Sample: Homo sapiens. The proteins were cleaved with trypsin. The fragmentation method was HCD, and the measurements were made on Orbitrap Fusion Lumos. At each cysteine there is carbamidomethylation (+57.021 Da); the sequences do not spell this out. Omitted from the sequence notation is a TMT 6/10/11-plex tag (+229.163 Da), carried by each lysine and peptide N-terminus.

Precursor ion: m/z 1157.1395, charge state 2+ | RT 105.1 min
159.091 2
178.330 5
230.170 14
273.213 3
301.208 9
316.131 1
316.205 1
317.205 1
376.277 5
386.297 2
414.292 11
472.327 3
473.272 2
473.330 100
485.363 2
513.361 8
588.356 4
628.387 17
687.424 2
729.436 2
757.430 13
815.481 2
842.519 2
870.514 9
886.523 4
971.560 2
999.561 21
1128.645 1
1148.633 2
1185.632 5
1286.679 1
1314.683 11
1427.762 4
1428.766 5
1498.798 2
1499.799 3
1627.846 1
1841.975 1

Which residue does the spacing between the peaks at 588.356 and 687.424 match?
Gap 99.068: valine (V), residue mass 99.068.

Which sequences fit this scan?
ALVDELEWEIAQVDPK [99%]

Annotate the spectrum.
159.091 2 immonium W
178.330 5 unassigned
230.170 14 intact tag
273.213 3 a1
301.208 9 b1
316.131 1 internal EW
316.205 1 unassigned
317.205 1 unassigned
376.277 5 y1
386.297 2 a2
414.292 11 b2
472.327 3 unassigned
473.272 2 unassigned
473.330 100 y2
485.363 2 a3
513.361 8 b3
588.356 4 y3
628.387 17 b4
687.424 2 y4
729.436 2 a5
757.430 13 b5
815.481 2 y5
842.519 2 a6
870.514 9 b6
886.523 4 y6
971.560 2 a7
999.561 21 b7
1128.645 1 y8
1148.633 2 precursor-NH3^2
1185.632 5 b8
1286.679 1 a9
1314.683 11 b9
1427.762 4 b10
1428.766 5 b10+i
1498.798 2 b11
1499.799 3 b11+i
1627.846 1 unassigned
1841.975 1 unassigned

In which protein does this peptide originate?
Protein canopy homolog 2 (CNPY2, Q9Y2B0), residues 33 to 48.

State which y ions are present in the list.
y1, y2, y3, y4, y5, y6 and y8.

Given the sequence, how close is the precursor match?
The expected m/z is 1157.1408, making the error -1.1 ppm.

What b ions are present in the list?
b1, b2, b3, b4, b5, b6, b7, b8, b9, b10 and b11.